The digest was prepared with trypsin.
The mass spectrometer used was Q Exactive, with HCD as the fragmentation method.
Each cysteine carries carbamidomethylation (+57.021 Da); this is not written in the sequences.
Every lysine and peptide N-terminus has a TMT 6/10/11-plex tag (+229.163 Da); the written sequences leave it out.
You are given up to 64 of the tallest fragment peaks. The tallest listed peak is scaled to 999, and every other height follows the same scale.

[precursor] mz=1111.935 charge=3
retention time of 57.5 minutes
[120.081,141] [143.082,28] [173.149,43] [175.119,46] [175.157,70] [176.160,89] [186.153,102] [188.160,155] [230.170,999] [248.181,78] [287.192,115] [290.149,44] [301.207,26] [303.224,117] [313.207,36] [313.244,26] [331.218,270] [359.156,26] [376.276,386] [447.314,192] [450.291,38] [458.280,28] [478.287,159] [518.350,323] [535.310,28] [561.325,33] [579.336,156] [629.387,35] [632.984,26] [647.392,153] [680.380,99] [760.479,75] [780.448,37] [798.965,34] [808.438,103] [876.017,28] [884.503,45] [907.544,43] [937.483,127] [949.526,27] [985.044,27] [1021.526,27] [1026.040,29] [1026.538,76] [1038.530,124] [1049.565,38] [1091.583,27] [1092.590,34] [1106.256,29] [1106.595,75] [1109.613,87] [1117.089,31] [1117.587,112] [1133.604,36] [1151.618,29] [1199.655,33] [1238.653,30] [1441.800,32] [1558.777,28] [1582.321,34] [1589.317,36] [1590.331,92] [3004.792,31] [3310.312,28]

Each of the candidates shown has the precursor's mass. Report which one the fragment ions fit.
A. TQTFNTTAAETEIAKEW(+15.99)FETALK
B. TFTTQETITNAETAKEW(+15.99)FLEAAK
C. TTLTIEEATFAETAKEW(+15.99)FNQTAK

Option B: TFTTQETITNAETAKEW(+15.99)FLEAAK. Tally of matched b and y ions: 2 for A, 17 for B and 3 for C.

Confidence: strong, 90%
Labelled peaks: 230.17 = intact tag; 376.28 = y1; 518.35 = y3; 331.22 = b1; 447.31 = y2; 478.29 = b2; 579.34 = b3; 647.39 = y4; 120.08 = Imm-F; 937.48 = b6; 1038.53 = b7; 303.22 = a1; 808.44 = b5; 680.38 = b4; 1109.61 = y7; 760.48 = y5; 1106.60 = prec-NH3+++ iso1; 884.50 = y11++; 907.54 = y6; 450.29 = a2; 780.45 = a5; 1133.60 = b8-H2O; 629.39 = y4-H2O; 1092.59 = y7-NH3; 561.33 = b3-H2O; 1238.65 = y8; 1151.62 = b8; 1106.26 = prec-NH3+++; 143.08 = internal AA; 359.16 = internal TQE